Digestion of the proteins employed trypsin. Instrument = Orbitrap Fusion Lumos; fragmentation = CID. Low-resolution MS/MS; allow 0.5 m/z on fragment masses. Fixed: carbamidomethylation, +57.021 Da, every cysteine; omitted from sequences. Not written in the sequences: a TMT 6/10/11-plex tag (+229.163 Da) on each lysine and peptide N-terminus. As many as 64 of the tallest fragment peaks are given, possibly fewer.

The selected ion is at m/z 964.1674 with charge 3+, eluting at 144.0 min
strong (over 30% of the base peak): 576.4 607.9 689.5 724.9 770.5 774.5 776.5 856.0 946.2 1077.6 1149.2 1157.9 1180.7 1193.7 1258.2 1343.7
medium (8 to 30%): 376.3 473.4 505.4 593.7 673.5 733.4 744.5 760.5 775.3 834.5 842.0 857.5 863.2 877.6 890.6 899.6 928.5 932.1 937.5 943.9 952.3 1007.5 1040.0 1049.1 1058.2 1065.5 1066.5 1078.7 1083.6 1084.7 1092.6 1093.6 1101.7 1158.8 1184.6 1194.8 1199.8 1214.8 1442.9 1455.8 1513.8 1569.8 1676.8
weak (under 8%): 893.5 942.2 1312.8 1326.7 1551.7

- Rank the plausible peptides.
  DIYGNTALHYAVYSESTSLAEK (confident)

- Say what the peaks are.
  y1 376.3, y2 505.4, y3 576.4, y4 689.5, y5 776.5, y6 877.6, y8 1093.6, y9 1180.7, y10 1343.7, y11 1442.9, y12 1513.8, y13 1676.8, b6 893.5, b8 1077.6, b9 1214.8, b9^2 607.9, b11^2 724.9, b13^2 856.0, b14^2 899.6, b16^2 1007.5, b17^2 1058.2, b18^2 1101.7, b19^2 1157.9, b20^2 1193.7, b21^2 1258.2, y10-NH3 1326.7, b14-H2O^2 890.6, b17-H2O^2 1049.1, b18-H2O^2 1092.6, b19-H2O^2 1149.2, b12^2 or b5-H2O 774.5, b8+i 1078.7